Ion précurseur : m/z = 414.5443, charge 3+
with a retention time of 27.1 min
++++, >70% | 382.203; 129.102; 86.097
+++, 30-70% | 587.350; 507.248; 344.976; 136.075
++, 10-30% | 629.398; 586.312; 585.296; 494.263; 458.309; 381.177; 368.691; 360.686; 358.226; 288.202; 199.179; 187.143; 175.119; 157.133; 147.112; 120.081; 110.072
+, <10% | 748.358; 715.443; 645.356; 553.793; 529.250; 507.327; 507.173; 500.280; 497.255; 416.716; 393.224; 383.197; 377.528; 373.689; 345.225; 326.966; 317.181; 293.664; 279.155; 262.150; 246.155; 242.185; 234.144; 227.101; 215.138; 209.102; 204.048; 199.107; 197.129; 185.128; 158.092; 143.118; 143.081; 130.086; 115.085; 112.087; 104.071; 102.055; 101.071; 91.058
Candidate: ALRDEYIM[Oxidation]SK - near certain, 99%
Modifications: oxidation on M8
Mass error: -0.9 ppm
Matched intensity: 39%
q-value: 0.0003
Source protein: Serine/threonine-protein kinase Chk2 (CHEK2, O96017)
Protein positions: 215-224
Protein's organism: Homo sapiens
Neutral mass: 1240.611 Da
Fragment ions: 86.10 -> immonium L/I | 102.06 -> immonium E | 112.09 -> immonium R-NH3 | 129.10 -> y1-H2O | 130.09 -> y1-NH3 | 136.08 -> immonium Y | 147.11 -> y1 | 157.13 -> a2 | 185.13 -> b2 | 234.14 -> y2 | 317.18 -> y3-CH4SO | 381.18 -> y3 | 494.26 -> y4 | 497.26 -> y8-CH4SO²⁺ | 529.25 -> y8²⁺ | 585.30 -> b5 | 748.36 -> b6

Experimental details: The sample was prepared from Homo sapiens. Sample conditions: strain: HEK293; material: cell lysate; extract: GFP-Trap affinity pull-down. Proteins were subjected to digestion with trypsin. MS/MS on Q Exactive HF-X, fragmentation by HCD.